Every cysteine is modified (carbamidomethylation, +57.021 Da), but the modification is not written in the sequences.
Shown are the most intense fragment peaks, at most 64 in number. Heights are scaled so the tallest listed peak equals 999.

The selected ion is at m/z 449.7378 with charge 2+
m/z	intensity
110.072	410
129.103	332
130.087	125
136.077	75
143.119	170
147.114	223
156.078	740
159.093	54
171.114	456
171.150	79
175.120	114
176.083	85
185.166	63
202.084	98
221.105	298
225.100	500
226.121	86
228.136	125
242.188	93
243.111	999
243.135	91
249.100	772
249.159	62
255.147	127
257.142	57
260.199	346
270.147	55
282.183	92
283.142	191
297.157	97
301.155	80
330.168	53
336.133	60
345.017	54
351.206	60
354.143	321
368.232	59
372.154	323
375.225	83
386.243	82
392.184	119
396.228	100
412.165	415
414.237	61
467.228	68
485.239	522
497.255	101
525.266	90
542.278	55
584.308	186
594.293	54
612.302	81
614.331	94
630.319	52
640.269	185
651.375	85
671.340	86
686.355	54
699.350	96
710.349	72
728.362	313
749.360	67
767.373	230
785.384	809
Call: IGGSVLESH (confidence 0.99)
Theoretical neutral mass: 897.4556 Da
Error: +6.1 ppm
Protein match: Protocadherin-20 (PCDH20, Q8N6Y1)
Residues: 386-394
Precursor neutral mass: 897.461 Da
Residues whose order the peaks leave open: none
Peaks accounted for:
ion	m/z
imm H	110.072
a2	143.119
y1	156.078
b2	171.114
int(GGS)	202.084
y2-H2O	225.100
b3	228.136
y2	243.111
int(LE)	243.135
b4-H2O	297.157
int(GGSV)	301.155
int(LES)	330.168
y3-H2O	354.143
y3	372.154
a5	386.243
b5-H2O	396.228
b5	414.237
y4-H2O	467.228
y4	485.239
y5	584.308
y6	671.340
y7-H2O	710.349
y7	728.362
y8-H2O	767.373
y8	785.384

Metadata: Sample origin: Homo sapiens. MS2 fragmentation method: HCD.